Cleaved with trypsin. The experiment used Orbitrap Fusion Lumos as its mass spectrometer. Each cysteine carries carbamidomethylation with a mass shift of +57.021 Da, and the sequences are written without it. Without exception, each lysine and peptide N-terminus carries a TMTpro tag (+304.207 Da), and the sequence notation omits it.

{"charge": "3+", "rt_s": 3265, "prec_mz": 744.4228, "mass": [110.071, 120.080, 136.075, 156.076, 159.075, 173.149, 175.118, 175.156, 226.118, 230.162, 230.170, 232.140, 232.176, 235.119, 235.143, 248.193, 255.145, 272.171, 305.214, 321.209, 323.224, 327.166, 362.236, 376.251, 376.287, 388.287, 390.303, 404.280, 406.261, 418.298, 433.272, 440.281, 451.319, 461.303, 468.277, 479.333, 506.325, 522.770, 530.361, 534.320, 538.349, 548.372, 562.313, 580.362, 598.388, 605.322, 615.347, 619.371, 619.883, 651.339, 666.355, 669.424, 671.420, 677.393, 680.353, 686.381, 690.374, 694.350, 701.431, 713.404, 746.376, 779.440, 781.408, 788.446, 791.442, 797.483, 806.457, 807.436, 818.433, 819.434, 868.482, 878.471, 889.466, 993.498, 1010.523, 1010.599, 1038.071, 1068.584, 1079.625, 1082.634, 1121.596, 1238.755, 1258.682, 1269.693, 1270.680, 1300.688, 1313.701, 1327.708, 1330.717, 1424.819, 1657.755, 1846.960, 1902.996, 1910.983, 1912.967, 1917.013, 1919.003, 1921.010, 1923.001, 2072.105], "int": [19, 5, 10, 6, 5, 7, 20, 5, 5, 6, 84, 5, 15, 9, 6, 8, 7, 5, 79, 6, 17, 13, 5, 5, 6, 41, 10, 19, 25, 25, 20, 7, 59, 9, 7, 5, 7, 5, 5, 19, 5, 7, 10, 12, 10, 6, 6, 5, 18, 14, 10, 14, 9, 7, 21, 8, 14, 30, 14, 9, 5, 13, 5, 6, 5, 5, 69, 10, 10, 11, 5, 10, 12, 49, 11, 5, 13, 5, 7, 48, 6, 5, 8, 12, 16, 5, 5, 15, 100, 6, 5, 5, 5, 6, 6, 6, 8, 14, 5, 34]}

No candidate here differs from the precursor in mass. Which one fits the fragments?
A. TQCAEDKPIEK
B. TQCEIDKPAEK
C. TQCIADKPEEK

C; TQCIADKPEEK.

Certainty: 0.99
Annotated peaks:
451.319,y1+
580.362,y2+
806.457,y4+
1238.755,y5+
619.883,y5++
677.393,y6++
1424.819,y7+
406.261,b1+
534.320,b2+
694.350,b3+
807.436,b4+
878.471,b5+
993.498,b6+
713.404,b7++
788.446,y4-H2O+
506.325,a2+
666.355,a3+
779.440,a4+
619.371,internal ADK
305.214,intact tag